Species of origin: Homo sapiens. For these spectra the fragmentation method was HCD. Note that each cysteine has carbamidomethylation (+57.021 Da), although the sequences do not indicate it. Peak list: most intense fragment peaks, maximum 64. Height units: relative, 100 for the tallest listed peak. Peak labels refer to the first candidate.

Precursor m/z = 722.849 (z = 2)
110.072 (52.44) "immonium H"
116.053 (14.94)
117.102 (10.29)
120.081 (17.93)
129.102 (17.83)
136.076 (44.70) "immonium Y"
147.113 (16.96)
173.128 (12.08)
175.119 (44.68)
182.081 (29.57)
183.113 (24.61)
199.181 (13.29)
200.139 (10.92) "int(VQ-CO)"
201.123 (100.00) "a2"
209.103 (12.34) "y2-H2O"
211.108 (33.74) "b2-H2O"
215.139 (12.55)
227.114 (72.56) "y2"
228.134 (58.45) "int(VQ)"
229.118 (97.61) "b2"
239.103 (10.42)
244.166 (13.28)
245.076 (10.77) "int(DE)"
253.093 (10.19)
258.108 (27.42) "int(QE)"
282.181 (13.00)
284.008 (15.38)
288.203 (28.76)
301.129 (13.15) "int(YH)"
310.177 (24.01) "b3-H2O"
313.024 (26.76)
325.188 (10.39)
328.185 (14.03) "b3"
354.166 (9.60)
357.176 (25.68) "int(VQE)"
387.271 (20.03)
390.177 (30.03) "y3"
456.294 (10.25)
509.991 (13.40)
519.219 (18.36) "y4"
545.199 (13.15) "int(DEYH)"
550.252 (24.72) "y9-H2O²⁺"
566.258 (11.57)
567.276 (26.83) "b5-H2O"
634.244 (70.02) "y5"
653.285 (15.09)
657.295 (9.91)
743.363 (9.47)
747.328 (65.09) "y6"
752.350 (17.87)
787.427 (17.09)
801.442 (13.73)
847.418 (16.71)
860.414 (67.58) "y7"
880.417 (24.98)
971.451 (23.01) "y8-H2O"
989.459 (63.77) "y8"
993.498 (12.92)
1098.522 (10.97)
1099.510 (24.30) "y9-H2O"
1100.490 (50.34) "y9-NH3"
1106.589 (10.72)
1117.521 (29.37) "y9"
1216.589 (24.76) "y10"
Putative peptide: EVVQELIDEYHA [99%]
Mods: none | Calculated monoisotopic mass: 1443.6882 Da | Protein: Tubulin gamma-2 chain (TUBG2, Q9NRH3) | Neutral mass: 1443.683 Da | Order not shown by the fragments: E1-V2, H11-A12